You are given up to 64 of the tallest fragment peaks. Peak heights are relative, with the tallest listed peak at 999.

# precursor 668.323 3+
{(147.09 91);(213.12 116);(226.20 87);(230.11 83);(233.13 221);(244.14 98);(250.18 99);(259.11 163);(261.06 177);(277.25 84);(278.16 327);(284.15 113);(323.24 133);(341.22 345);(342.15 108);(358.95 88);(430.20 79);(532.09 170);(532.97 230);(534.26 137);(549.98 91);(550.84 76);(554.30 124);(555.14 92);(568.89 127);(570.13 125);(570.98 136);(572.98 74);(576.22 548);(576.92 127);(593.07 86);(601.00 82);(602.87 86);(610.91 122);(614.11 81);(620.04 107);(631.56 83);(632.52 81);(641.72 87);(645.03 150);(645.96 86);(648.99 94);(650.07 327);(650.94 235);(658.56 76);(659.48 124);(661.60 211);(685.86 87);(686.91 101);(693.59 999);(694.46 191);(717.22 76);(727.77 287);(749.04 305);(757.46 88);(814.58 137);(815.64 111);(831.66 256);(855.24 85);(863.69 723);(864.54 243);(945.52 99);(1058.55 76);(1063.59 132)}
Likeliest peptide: YNPDQPPKPGM[Oxidation]IDSATQK - 0.60; else YNPDQPPKP[Oxidation]GMIDSATQK - 0.40
These differ only in where the modification sits.
Fragment matches (best match):
147.09: y1
250.18: a2
261.06: b2-NH3
278.16: b2
534.26: y5
576.22: y16+++
645.03: y12++
693.59: y13++
757.46: y14++
814.58: b15++
863.69: y16++
1063.59: y10

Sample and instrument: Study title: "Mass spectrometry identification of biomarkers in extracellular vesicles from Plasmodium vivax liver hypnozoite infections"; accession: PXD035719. Sample conditions: material: plasma extracellular vesicles. Peptides were generated by digestion with trypsin. Instrument used: Orbitrap Fusion Lumos. Fragmentation used: HCD. The fragment scans are low resolution (about ±0.5 m/z).